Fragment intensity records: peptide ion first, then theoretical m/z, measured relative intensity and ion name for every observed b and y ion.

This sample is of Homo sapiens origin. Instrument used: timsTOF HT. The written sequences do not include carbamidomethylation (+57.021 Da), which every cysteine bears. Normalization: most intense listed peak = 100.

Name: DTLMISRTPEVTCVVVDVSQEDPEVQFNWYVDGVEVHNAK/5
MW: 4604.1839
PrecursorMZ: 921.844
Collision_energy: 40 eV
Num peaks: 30
332.193 73 y3
469.252 56 y4
484.743 68 y9 2+
568.320 22 y5
615.809 76 y11 2+
697.363 28 y6
708.849 60 y12 2+
796.431 44 y7
802.395 56 b14 2+
839.405 82 y14 2+
851.929 68 b15 2+
853.453 21 y8
903.434 36 y15 2+
952.968 40 y16 2+
958.976 53 b17 2+
968.480 51 y9
1008.511 43 b18 2+
1017.489 42 y17 2+
1052.027 100 b19 2+
1066.016 29 y18 2+
1067.548 43 y10
1123.529 58 y19 2+
1180.577 52 b21 2+
1188.051 32 y20 2+
1230.611 25 y11
1238.091 84 b22 2+
1295.596 75 y22 2+
1344.683 28 b12
1416.691 25 y12
1464.702 26 b26 2+

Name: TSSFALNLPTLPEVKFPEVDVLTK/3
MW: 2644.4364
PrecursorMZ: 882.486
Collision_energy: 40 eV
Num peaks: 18
423.187 46 b4
460.313 26 y4
494.225 24 b5
607.309 24 b6
721.352 40 b7
750.919 33 y13 2+
834.436 23 b8
873.477 15 b16 2+
900.504 28 y8
906.511 72 y16 2+
963.053 54 y17 2+
1020.075 58 y18 2+
1047.572 38 y9
1076.617 100 y19 2+
1093.573 20 b20 2+
1112.135 50 y20 2+
1175.667 26 y10
1229.186 19 y22 2+

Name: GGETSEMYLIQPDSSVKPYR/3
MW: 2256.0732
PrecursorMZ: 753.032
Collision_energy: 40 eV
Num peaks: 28
244.093 44 b3
345.140 16 b4
375.219 41 y6 2+
418.735 57 y7 2+
432.173 20 b5
435.235 27 y3
524.775 38 y9 2+
561.215 53 b6
563.330 46 y4
588.804 26 y10 2+
645.346 38 y11 2+
662.398 66 y5
692.256 10 b7
701.888 35 y12 2+
749.430 36 y6
783.420 39 y13 2+
836.462 41 y7
848.940 28 y14 2+
855.319 22 b8
913.461 38 y15 2+
951.489 10 y8
956.977 33 y16 2+
968.403 27 b9
1007.501 17 y17 2+
1048.542 100 y9
1081.487 28 b10
1176.601 32 y10
1289.685 17 y11

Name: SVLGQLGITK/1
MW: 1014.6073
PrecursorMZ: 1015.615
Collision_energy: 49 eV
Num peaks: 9
361.245 100 y3
418.266 41 y4
485.272 83 b5
598.356 59 b6
655.377 64 b7
716.430 64 y7
768.461 46 b8
829.514 37 y8
869.509 55 b9

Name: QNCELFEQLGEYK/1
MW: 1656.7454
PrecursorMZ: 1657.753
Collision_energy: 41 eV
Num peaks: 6
609.324 100 y5
645.266 55 b5
737.383 47 y6
792.334 43 b6
1162.520 39 b9
1348.584 84 b11

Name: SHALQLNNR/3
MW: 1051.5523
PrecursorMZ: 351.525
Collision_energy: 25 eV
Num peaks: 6
225.098 48 b2
296.135 85 b3
403.205 36 y3
409.219 69 b4
516.289 100 y4
537.278 62 b5

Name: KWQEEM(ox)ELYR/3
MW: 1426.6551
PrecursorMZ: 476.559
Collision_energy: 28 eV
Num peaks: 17
286.645 29 b4 2+
315.182 12 b2
338.182 73 y2
351.166 6 b5 2+
364.176 13 y5 2+
443.240 61 b3
451.266 91 y3
572.283 45 b4
580.309 100 y4
627.279 8 b9 2+
701.325 40 b5
727.344 25 y5
848.361 12 b6
856.387 10 y6
977.403 28 b7
985.430 8 y7
1113.488 4 y8

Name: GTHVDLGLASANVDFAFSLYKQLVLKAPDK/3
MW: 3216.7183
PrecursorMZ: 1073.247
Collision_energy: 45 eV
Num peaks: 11
296.135 100 b3
395.204 73 b4
623.315 95 b6
680.336 78 b7
793.420 61 b8
864.457 35 b9
1177.641 48 y21 2+
1224.632 61 b23 2+
1298.213 57 y24 2+
1354.755 96 y25 2+
1412.268 73 y26 2+

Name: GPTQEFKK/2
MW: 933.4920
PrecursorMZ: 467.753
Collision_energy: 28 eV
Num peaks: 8
256.129 22 b3
275.208 43 y2
422.276 35 y3
513.230 40 b5
551.319 36 y4
660.299 31 b6
679.377 78 y5
780.425 100 y6